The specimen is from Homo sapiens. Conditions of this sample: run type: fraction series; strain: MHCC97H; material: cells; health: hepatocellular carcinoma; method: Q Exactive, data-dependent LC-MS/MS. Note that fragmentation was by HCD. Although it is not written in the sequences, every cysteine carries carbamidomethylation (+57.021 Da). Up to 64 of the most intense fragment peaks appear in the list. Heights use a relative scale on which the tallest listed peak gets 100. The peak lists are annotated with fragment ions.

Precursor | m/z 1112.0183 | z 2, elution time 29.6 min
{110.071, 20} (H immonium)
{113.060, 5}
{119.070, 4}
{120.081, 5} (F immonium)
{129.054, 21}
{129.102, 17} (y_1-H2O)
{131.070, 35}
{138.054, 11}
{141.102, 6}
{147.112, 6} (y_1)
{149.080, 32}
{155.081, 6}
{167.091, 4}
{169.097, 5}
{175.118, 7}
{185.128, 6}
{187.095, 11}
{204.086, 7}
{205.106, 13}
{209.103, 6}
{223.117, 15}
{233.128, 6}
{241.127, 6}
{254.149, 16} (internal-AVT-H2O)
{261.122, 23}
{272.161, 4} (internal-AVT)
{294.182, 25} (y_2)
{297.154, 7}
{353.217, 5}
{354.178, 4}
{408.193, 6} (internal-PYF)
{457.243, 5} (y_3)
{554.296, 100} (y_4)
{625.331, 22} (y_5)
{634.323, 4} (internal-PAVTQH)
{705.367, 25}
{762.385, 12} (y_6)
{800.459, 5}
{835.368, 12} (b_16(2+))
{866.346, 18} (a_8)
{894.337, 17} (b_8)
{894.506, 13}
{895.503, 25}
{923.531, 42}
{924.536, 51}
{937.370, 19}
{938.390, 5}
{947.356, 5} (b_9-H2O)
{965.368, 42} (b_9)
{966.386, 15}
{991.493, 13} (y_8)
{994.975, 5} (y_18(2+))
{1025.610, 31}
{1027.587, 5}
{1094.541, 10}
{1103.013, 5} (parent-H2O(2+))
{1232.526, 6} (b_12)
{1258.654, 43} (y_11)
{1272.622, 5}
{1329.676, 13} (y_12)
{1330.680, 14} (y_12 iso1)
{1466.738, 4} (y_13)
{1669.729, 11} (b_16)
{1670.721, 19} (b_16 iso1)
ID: FSTSSSCHAPAVTQHAPYFK (confident)
Formula: C99H143N27O30S
Theoretical neutral mass: 2222.0215 Da
Precursor mass error: +0.3 ppm
Explained intensity: 49%
Organism: Homo sapiens
Residues the ladder does not order: F1-S2, T3-C7, P10-V12, T13-Q14